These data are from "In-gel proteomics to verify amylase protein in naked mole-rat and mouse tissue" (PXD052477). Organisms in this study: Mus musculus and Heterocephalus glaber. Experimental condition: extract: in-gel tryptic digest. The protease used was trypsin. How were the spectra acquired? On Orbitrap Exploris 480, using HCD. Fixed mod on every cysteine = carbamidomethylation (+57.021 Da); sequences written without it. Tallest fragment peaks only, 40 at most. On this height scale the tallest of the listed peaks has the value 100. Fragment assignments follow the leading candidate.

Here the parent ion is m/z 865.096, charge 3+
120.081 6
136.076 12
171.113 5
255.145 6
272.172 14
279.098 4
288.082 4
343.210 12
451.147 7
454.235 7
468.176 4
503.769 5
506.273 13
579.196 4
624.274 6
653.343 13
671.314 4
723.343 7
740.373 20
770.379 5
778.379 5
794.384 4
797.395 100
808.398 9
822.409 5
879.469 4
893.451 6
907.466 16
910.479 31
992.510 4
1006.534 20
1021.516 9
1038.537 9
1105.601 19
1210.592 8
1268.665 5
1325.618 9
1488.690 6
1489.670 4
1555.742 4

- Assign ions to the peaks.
  y2 (272.17), y3 (343.21), y4 (506.27), y5 (653.34), y6 (740.37), y7 (797.40), y8 (910.48), y9 (1038.54), y11 (1210.59), y12 (1325.62), y13 (1488.69), y14++ (794.38), y16++ (893.45), b2 (171.11), b8 (808.40), b9 (907.47), b9++ (454.24), b10 (1006.53), b10++ (503.77), b11 (1105.60), b12 (1268.67), b15 (1555.74), b15++ (778.38), y2-NH3 (255.15), y6-NH3 (723.34), y9-NH3 (1021.52), a9 (879.47), YD internal (279.10), DGD internal (288.08), YDGD internal (451.15), imm. F (120.08), imm. Y (136.08)

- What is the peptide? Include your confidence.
  LGIGNDTHVVVYDGDQLGSFYAPR (prob. 99%)